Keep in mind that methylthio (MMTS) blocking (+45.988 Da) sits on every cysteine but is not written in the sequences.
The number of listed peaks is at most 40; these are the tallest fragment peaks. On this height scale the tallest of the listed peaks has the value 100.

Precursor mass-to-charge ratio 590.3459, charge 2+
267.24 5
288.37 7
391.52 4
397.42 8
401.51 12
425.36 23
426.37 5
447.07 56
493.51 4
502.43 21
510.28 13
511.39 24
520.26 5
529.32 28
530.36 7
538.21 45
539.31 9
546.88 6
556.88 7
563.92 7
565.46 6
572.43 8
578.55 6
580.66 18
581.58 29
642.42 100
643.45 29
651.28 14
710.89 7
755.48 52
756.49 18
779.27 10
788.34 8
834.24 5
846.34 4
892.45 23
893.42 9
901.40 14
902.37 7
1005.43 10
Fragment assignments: y3 401.51, b4 425.36, b4 isotope 426.37, y7 2+ or b8 2+ 447.07, y8-H2O 2+ 502.43, a5 510.28, y4-H2O or y8 2+ 511.39, b5-H2O 520.26, y4 529.32, y4 isotope 530.36, b5 538.21, b5 isotope 539.31, y9 2+ 546.88, p-H2O 2+ 581.58, y5 642.42, y5 isotope 643.45, b6 651.28, y6 755.48, y6 isotope 756.49, b7 779.27, y7 or b8 892.45, b9 1005.43
Likeliest peptide: SAEHILQLLR
How sure: confident, 99%
Mods: none | Theoretical neutral mass: 1178.6772 Da | Precursor error: +0.1 ppm | Matched intensity: 80% | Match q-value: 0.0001 | Protein: Large ribosomal subunit protein uL22 (BEMITA_LOCUS1510, A0A9P0EZ42) | Residues: 87-96 | Measured neutral mass: 1178.677 Da | Order not shown by the fragments: A2-H4

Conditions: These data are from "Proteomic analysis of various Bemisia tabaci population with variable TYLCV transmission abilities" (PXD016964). The biological material was derived from Bemisia tabaci. Sample details: material: whole adult insects; medium: cotton seedlings. The sample was digested using trypsin. The spectra were recorded on LTQ Orbitrap Velos. Fragment tolerance: 0.5 m/z.